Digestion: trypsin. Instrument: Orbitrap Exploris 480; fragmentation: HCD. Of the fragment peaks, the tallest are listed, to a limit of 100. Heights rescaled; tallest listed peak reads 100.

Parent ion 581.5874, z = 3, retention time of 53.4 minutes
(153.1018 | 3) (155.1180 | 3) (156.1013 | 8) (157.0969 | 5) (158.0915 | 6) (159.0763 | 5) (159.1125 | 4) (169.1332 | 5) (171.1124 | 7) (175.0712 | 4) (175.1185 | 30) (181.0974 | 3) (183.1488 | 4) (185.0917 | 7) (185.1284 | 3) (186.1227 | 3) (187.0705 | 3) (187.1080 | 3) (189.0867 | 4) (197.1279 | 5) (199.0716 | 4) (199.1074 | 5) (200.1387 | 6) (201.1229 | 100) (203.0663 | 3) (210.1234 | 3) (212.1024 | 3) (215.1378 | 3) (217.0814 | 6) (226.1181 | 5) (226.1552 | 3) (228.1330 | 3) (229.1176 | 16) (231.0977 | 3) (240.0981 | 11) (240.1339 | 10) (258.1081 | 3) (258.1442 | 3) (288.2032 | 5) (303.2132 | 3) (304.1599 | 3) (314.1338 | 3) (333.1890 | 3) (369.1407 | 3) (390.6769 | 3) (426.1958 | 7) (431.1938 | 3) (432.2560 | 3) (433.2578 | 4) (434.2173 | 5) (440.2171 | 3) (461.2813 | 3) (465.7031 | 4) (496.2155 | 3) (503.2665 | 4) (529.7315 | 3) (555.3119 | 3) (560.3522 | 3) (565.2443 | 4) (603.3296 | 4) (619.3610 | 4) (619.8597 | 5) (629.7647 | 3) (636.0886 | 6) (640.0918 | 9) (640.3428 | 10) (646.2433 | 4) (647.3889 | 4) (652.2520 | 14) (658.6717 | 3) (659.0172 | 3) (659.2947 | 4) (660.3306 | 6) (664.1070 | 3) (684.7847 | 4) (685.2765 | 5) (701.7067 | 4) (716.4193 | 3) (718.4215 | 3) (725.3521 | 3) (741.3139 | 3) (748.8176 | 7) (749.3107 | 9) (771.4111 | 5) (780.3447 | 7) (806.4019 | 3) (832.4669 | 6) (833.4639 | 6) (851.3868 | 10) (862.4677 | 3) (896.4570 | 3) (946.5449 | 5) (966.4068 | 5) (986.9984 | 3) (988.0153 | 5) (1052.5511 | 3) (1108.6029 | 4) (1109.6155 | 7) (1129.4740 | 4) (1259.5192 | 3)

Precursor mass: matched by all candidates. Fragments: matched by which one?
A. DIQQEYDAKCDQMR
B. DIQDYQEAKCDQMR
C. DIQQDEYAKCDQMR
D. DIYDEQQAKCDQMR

DIQQEYDAKCDQMR, listed as A. Matched b and y ions per candidate: 12 for A, 8 for B, 9 for C and 8 for D.

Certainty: 99%
Explained peaks: 158.0915 y1-NH3; 159.0763 internal-DA-CO; 175.1185 y1; 187.0705 internal-DA; 200.1387 internal-AK; 201.1229 a2; 229.1176 b2; 240.0981 internal-QE-H2O; 258.1081 internal-QE; 390.6769 y6++; 426.1958 y7++; 434.2173 y3; 565.2443 y9++; 629.7647 y10++; 652.2520 y5; 684.7847 y11-H2O++; 685.2765 y11-NH3++; 748.8176 y12-H2O++; 749.3107 y12-NH3++; 780.3447 y6; 851.3868 y7; 966.4068 y8; 1129.4740 y9